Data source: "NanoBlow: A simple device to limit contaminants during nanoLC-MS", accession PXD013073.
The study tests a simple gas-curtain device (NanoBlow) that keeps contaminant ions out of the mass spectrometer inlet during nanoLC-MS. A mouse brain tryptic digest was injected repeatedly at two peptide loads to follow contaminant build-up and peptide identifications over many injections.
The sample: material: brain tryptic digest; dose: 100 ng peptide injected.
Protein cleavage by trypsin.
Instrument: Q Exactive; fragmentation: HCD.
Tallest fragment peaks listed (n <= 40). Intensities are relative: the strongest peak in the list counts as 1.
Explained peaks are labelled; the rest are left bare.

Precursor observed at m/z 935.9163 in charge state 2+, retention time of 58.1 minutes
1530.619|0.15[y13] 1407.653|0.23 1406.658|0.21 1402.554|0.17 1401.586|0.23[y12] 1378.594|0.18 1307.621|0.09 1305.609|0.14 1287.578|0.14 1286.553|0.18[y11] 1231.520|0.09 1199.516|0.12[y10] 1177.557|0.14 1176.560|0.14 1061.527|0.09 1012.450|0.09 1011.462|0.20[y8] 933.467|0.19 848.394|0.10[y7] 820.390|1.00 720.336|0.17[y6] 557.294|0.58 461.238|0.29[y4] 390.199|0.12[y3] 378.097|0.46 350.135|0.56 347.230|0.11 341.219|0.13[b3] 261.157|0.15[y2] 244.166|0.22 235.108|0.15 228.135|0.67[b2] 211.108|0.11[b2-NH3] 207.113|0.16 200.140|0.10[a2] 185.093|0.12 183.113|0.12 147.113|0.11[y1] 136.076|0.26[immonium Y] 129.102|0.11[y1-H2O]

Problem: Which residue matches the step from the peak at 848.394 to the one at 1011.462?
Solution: The observed gap, 163.068, agrees with the residue mass of tyrosine (Y), 163.063.

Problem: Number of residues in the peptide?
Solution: A total of 16 residues.

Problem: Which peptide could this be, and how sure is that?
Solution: LNLEDSGMYQC[Carbamidomethyl]VAENK
Certainty: 99%
Alternative assignments: none in contention

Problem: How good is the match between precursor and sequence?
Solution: The theoretical m/z is 935.9191, which gives an error of -3.0 ppm.

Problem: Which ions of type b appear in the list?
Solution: b2 and b3.

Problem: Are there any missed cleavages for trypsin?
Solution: The peptide contains none.